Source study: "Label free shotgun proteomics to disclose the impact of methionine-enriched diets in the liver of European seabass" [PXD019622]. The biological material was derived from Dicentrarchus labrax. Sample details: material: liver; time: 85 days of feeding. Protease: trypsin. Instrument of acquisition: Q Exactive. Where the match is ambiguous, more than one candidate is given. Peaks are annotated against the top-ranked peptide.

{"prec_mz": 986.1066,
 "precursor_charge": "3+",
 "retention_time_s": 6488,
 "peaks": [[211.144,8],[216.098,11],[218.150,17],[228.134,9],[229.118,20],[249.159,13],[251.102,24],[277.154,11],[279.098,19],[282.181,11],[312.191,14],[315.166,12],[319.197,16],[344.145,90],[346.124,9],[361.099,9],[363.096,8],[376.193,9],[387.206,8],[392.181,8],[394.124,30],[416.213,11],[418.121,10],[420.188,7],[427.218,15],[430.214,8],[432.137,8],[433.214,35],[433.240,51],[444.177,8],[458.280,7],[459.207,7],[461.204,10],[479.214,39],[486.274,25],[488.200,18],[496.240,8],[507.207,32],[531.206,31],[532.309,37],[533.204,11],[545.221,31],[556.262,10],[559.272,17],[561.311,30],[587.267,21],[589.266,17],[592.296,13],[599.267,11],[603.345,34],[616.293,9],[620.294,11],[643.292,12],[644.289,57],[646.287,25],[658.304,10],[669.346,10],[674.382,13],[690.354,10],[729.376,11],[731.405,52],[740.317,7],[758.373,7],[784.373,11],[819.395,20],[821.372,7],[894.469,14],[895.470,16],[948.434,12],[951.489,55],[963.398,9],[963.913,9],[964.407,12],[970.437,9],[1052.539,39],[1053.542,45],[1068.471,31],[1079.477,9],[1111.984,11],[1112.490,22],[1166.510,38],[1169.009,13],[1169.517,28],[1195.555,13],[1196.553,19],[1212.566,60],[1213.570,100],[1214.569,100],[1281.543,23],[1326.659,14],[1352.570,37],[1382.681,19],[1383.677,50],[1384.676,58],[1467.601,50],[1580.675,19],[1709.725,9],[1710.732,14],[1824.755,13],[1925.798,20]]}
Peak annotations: 376.193: y3; 433.214: y4; 561.311: y5; 690.354: y6; 819.395: y7; 948.434: y8; 1079.477: y9; 1166.510: y10; 1281.543: y11; 1352.570: y12; 1467.601: y13; 1580.675: y14; 1709.725: y15; 1824.755: y16; 1925.798: y17; 963.398: y17(2+); 1068.471: y19(2+); 1111.984: y20(2+); 1169.009: y21(2+); 229.118: b2; 344.145: b3; 507.207: b4; 620.294: b5; 821.372: b7; 479.214: a4; 592.296: a5; 312.191: internal-PLT; 315.166: internal-LNS; 346.124: internal-TDE; 392.181: internal-DYL; 394.124: internal-DDY; 427.218: internal-PLTD; 459.207: internal-LTDE; 556.262: internal-PLTDE; 669.346: internal-PLTDEI; 1112.490: y20(2+)+i; 1169.517: y21(2+)+i; 1710.732: y15+i
Best candidate: LDDYLNSPLTDEIDADSMEEEKGSNR - 0.99
Molecular formula: C121H190N32O52S; Monoisotopic mass: 2955.2928 Da; Error: +1.8 ppm; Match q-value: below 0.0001; From protein: Chloride intracellular channel protein (clic5b, A0A8P4KMX3); Residues: 322-347; Organism: Dicentrarchus labrax